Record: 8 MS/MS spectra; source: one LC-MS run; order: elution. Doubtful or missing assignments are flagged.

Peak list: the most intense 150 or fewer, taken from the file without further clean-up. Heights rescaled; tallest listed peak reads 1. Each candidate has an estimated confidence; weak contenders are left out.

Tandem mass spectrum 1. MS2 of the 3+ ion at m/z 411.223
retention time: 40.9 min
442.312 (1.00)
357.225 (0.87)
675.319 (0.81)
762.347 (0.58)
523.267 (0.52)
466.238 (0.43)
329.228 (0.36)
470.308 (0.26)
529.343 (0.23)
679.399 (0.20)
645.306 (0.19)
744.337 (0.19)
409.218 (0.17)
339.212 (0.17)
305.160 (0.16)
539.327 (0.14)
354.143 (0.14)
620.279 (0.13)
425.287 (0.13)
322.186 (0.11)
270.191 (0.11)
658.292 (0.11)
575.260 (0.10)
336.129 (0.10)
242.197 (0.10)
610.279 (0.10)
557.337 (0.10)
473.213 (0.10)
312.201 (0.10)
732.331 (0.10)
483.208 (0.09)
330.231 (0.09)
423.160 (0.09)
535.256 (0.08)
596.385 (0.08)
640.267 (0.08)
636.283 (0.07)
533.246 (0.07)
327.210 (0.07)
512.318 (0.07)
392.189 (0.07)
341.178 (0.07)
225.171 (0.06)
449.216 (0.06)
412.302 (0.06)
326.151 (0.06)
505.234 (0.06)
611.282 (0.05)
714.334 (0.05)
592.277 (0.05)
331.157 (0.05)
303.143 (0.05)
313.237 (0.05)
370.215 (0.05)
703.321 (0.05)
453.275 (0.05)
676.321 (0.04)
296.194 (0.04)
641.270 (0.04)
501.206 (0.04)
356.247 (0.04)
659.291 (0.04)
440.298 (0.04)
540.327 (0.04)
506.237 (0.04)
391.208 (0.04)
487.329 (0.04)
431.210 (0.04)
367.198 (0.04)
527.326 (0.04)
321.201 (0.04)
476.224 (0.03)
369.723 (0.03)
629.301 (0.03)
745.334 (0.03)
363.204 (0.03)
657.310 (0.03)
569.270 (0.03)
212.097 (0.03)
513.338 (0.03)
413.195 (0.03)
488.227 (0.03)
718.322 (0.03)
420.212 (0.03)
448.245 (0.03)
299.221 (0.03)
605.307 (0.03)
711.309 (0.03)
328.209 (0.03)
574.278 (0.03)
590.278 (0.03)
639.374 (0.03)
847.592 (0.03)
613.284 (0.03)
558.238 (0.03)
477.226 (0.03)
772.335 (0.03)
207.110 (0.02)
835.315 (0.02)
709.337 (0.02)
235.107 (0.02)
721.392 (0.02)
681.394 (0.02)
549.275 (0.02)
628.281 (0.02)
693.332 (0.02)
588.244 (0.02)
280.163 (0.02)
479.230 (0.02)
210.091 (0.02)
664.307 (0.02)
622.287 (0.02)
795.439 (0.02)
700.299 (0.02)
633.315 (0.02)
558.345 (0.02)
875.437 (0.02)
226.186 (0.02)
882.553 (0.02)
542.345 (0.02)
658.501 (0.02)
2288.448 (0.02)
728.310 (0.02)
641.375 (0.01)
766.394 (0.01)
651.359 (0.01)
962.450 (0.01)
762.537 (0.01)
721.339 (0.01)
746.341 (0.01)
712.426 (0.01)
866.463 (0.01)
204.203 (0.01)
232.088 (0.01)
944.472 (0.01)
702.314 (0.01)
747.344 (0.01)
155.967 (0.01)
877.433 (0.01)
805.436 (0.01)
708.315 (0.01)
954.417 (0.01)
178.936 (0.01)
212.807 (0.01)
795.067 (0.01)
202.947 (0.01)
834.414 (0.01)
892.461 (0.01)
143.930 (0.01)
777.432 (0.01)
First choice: unidentified
Neutral mass: 1230.647 Da

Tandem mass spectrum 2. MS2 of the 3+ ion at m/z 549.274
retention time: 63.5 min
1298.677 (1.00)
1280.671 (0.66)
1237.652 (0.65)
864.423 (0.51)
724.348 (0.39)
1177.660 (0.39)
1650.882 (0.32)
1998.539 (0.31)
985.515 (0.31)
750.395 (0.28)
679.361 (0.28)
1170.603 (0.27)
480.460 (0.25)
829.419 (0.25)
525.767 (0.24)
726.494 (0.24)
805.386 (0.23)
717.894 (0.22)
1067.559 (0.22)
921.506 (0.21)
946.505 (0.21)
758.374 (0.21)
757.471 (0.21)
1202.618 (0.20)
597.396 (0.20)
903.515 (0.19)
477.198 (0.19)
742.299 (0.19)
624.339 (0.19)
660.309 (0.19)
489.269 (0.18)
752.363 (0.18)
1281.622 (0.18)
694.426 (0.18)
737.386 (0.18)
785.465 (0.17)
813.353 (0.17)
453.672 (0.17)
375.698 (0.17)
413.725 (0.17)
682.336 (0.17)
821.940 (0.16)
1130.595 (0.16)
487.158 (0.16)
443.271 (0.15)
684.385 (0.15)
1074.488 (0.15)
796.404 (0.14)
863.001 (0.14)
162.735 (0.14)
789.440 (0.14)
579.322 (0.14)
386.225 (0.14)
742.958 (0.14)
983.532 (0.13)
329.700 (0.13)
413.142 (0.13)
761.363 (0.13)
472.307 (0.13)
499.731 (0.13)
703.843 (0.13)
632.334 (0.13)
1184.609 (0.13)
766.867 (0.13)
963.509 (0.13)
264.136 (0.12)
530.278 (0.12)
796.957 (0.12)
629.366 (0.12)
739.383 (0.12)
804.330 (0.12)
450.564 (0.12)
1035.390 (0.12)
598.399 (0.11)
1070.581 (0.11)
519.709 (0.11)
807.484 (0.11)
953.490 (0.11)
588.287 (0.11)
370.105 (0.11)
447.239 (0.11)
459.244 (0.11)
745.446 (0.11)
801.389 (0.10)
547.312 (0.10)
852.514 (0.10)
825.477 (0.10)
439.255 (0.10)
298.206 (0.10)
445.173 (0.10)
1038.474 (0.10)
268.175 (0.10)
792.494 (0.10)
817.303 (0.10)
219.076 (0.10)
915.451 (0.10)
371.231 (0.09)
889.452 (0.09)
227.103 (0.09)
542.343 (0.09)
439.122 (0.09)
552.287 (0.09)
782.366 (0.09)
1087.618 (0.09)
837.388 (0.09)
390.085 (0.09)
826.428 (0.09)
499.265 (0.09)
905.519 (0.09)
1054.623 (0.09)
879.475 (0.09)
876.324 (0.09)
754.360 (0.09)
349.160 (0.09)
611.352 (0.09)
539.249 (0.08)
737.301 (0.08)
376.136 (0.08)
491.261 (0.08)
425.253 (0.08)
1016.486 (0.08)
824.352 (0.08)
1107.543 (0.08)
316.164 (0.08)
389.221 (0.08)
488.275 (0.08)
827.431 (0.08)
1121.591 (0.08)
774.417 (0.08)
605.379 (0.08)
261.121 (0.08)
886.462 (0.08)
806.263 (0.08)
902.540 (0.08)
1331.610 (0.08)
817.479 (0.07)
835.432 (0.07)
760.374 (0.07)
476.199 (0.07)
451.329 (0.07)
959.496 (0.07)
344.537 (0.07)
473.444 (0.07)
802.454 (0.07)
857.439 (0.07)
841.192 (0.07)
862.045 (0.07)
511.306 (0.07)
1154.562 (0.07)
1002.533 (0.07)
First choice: not identified
Neutral mass: 1644.800 Da

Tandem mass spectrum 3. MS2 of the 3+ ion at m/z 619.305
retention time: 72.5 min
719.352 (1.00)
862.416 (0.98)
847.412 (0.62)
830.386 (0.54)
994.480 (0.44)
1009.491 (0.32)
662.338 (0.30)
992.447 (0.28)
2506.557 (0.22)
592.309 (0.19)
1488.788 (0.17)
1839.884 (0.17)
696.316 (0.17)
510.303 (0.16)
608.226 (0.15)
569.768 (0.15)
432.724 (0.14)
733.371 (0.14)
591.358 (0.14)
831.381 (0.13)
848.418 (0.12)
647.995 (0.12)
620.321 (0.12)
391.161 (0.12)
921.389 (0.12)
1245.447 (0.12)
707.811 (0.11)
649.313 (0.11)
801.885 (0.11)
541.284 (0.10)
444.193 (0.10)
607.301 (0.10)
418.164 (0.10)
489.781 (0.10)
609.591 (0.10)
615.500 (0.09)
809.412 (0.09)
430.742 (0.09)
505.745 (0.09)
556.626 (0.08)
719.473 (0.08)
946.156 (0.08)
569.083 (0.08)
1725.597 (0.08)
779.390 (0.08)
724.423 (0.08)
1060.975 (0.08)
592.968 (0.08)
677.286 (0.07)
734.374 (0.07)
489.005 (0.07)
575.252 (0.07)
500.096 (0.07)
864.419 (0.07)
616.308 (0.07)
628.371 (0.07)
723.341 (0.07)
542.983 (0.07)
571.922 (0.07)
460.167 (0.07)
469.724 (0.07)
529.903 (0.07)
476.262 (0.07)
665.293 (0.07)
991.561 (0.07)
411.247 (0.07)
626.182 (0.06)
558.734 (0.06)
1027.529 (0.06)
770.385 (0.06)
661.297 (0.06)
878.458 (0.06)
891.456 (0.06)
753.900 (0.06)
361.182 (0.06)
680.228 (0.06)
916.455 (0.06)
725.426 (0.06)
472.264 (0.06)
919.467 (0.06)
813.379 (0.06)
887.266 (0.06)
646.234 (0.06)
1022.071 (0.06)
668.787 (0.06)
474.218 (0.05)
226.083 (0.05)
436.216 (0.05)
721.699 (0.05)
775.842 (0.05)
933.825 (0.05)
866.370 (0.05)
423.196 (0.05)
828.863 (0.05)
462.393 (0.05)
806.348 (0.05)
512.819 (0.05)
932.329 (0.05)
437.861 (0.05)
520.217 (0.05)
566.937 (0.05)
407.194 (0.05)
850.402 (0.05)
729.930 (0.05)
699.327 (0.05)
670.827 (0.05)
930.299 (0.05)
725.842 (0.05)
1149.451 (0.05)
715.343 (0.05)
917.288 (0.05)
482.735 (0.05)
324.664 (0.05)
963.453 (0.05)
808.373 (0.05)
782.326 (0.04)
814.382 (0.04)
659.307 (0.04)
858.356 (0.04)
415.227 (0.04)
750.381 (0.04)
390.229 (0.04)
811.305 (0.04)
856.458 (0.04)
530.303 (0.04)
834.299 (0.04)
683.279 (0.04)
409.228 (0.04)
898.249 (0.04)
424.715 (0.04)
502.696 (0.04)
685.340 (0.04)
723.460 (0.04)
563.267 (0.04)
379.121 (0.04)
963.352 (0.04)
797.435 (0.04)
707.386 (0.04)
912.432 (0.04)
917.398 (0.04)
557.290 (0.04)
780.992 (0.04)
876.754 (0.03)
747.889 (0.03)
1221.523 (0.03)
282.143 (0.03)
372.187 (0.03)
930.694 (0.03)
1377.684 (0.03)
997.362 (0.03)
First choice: ARPFFNEFQGADSEIK
Estimated probability: 0.90
Cleavages seen: 6 of 15 | Protein's organism: Homo sapiens | Neutral mass: 1854.893 Da
Assigned peaks:
  662.338 y6
  719.352 y7
  847.412 y8
  994.480 y9
  472.264 b4
  733.371 b6
  862.416 b7
  1009.491 b8
  830.386 y8-NH3
  423.196 b7-NH3 2+
  992.447 b8-NH3
  391.161 int. FNE
  734.374 b6 iso1
  848.418 y8 iso1

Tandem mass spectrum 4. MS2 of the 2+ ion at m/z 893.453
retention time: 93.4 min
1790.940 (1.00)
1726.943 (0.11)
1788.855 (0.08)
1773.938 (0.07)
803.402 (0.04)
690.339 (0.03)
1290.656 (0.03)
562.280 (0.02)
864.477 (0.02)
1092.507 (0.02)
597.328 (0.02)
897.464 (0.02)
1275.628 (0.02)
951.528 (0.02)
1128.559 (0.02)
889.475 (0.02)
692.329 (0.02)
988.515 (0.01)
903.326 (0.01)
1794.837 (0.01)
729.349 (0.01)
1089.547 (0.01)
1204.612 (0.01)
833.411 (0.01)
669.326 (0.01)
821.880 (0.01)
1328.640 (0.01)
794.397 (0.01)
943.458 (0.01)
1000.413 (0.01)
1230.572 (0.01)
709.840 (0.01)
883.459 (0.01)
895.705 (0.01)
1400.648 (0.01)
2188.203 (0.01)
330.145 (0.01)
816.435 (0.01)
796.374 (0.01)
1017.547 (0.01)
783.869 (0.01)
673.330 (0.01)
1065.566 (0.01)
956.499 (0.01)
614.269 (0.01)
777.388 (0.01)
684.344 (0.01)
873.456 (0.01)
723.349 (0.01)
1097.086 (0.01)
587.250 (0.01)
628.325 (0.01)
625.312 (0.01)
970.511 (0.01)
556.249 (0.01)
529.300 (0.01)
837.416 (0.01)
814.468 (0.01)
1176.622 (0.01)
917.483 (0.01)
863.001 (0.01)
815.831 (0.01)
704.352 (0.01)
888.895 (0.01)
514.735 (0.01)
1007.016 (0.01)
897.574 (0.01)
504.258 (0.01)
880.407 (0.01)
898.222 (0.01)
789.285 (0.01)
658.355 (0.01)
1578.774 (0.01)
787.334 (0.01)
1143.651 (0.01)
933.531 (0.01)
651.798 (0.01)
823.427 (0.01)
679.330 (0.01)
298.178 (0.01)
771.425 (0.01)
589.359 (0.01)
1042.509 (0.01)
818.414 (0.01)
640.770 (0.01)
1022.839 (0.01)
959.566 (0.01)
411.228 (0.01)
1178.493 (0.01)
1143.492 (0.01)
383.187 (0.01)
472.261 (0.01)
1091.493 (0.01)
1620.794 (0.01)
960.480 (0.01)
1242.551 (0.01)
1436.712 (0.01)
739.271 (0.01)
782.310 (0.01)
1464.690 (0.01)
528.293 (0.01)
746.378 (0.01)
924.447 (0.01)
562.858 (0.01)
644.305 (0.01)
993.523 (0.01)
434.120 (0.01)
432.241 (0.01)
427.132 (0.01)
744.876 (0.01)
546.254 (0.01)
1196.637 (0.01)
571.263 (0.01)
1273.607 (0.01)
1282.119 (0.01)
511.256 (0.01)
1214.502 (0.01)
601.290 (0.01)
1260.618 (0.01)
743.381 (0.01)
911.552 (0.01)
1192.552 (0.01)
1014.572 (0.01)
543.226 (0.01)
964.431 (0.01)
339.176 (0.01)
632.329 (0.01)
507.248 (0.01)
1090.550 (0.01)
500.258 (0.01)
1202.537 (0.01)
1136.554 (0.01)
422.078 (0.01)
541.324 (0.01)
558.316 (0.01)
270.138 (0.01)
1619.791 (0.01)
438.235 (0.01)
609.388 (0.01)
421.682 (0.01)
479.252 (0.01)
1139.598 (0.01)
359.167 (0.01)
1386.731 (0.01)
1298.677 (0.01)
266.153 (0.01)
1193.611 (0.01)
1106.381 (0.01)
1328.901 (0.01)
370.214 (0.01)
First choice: not identified
Neutral mass: 1784.891 Da

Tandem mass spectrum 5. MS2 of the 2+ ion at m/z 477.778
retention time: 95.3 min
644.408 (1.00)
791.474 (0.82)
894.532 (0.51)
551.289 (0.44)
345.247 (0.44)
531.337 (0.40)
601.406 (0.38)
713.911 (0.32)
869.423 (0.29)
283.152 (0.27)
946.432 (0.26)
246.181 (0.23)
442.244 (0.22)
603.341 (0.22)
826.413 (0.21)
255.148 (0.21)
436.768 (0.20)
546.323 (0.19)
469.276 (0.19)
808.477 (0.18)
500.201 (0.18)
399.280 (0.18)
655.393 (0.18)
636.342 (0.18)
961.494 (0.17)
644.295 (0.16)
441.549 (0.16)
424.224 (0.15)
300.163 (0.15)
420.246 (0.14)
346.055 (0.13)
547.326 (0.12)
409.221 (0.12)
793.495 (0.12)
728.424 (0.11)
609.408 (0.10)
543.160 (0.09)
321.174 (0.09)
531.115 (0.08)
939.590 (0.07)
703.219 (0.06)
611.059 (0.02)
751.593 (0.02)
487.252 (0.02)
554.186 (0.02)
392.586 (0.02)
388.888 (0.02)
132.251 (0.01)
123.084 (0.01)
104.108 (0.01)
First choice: YFLWVVK
Estimated probability: 0.75
Neutral mass: 953.541 Da
Assigned peaks:
  246.181 y2
  345.247 y3
  531.337 y4
  644.408 y5
  791.474 y6
  424.224 b3

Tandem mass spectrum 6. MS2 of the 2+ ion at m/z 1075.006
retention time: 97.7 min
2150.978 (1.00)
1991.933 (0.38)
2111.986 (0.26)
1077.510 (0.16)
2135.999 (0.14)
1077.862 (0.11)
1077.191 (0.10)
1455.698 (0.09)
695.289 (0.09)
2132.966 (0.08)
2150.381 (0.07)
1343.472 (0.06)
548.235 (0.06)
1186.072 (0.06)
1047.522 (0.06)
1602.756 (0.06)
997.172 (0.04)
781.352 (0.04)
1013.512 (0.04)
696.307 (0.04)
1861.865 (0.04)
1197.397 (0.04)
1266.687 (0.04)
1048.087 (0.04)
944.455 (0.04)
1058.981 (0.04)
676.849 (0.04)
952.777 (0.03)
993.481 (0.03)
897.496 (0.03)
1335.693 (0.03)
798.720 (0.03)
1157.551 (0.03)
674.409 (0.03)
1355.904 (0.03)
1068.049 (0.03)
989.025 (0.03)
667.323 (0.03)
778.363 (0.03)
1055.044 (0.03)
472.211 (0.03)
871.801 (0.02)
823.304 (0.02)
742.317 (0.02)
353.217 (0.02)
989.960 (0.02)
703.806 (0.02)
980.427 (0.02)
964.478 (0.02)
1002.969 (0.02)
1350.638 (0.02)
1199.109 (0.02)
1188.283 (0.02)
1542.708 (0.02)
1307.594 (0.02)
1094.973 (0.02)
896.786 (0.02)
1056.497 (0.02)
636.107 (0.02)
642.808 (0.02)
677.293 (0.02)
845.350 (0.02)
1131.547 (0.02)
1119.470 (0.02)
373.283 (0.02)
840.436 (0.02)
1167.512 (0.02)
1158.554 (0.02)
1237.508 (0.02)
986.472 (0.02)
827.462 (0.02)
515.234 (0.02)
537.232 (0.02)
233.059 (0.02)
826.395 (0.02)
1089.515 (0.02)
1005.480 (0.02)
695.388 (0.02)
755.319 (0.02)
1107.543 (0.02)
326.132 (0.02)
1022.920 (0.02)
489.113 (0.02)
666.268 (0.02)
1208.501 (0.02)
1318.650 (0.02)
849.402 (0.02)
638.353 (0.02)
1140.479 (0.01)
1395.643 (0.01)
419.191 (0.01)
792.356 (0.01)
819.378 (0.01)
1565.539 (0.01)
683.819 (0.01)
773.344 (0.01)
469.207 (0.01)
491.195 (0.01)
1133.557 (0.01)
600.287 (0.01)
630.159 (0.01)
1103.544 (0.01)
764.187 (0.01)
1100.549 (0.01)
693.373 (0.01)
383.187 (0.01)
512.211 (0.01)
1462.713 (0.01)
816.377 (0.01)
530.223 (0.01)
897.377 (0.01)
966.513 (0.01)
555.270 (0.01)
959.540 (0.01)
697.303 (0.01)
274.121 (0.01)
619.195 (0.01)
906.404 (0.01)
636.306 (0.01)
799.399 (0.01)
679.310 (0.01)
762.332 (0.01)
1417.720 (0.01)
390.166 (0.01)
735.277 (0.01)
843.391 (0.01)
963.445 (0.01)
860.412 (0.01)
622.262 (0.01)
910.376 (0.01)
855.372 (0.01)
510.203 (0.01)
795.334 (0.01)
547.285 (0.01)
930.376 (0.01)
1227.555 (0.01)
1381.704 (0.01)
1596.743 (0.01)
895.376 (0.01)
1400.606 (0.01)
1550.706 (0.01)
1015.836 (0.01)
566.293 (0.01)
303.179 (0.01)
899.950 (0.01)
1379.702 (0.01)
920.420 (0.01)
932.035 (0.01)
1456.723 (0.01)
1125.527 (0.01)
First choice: unassigned
Neutral mass: 2147.997 Da
A peptide near this m/z would explain some peaks: SAPYEFPEESPIEQLEER/2 at m/z 1075.50, with b4 419.191, b5 548.235, b7 792.356, y12 1455.698, y13 1602.756, y16 1991.933

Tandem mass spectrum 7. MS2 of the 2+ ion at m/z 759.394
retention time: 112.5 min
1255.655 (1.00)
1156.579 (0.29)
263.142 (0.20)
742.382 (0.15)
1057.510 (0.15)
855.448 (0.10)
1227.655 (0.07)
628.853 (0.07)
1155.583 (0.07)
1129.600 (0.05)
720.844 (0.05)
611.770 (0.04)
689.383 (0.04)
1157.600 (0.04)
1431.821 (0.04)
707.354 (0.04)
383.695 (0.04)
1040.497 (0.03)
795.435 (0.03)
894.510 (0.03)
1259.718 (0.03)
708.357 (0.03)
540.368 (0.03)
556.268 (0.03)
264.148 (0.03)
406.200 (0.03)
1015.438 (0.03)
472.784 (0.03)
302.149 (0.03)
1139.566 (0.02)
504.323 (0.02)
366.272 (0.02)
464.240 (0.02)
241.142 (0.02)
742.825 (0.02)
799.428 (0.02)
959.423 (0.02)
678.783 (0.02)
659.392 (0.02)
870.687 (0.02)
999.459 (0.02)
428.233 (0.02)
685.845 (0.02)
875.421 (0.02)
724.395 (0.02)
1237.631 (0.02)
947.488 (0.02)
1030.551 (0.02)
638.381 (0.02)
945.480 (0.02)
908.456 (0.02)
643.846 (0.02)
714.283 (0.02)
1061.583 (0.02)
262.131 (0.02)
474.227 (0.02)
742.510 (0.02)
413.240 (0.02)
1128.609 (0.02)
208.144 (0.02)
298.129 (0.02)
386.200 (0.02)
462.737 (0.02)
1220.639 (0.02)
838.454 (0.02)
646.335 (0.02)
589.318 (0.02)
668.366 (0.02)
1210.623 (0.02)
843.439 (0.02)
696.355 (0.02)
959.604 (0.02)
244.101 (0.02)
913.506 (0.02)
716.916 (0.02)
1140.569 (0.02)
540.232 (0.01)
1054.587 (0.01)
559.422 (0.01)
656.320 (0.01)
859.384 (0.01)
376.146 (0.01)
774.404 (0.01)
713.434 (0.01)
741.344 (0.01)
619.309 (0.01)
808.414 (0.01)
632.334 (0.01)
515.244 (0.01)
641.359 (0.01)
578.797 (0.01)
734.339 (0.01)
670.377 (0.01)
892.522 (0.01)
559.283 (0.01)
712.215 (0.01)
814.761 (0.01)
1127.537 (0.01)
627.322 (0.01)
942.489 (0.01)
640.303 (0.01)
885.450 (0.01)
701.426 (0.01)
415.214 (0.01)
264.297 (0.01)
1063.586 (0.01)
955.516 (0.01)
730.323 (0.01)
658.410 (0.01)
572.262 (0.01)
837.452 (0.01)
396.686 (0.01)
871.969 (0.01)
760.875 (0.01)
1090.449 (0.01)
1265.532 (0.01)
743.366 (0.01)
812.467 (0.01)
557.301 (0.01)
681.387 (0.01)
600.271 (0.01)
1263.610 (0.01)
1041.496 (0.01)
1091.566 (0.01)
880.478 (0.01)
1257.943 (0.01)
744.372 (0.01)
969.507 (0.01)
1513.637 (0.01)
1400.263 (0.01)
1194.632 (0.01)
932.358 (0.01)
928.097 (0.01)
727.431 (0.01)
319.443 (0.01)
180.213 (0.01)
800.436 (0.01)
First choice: not identified
Neutral mass: 1516.773 Da

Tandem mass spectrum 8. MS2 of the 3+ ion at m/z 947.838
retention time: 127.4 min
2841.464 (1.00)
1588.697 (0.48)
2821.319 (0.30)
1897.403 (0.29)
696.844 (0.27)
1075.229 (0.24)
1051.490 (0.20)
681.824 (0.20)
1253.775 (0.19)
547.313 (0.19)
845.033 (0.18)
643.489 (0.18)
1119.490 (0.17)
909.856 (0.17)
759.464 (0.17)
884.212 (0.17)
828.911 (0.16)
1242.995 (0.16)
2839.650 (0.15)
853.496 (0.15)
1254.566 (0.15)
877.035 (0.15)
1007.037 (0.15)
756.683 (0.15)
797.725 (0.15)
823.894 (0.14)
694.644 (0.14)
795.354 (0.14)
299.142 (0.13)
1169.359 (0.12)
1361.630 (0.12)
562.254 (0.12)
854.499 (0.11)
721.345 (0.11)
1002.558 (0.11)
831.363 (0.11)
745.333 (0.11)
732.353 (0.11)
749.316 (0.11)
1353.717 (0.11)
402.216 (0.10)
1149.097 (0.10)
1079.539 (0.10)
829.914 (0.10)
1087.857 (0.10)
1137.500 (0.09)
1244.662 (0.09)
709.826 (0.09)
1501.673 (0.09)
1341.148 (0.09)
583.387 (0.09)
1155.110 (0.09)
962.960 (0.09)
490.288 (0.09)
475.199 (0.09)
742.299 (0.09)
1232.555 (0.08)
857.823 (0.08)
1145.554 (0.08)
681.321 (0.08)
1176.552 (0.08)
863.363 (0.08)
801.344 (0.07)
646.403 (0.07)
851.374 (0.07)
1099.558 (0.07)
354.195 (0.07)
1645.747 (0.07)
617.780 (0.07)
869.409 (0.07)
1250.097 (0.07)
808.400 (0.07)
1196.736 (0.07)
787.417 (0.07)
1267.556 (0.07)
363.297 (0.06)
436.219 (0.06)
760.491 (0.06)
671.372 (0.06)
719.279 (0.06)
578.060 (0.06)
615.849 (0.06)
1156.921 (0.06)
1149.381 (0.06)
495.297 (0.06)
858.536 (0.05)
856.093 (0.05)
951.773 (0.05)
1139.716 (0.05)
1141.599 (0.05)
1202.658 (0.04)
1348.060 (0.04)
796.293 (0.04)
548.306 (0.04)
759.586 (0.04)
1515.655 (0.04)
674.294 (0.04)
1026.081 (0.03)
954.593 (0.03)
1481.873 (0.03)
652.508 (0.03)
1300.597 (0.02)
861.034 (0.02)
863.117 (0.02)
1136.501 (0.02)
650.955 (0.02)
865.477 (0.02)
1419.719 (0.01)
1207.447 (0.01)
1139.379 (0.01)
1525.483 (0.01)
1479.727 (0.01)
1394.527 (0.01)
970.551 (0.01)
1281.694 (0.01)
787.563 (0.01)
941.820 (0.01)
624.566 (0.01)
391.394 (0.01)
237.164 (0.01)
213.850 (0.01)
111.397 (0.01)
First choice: FSAETHSAASFPQQVGGPLAVLVGTTIR
Estimated probability: 0.90
Cleavages seen: 12 of 27 | Protein's organism: Homo sapiens | Neutral mass: 2840.492 Da
Assigned peaks:
  490.288 y4
  547.313 y5
  759.464 y7
  858.536 y8
  1139.716 y11
  1196.736 y12
  1253.775 y13
  853.496 y17 2+
  970.551 y19 2+
  831.363 b8
  1136.501 b11
  1361.630 b13
  681.321 b13 2+
  745.333 b14 2+
  1645.747 b16
  742.299 b7-H2O
  941.820 p-H2O 3+
  2841.464 p

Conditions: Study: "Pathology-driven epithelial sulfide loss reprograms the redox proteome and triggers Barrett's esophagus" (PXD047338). The origin of the sample is Homo sapiens. Sample details: material: esophageal biopsy. The proteins were cleaved with trypsin. The instrument in this experiment was timsTOF Pro 2.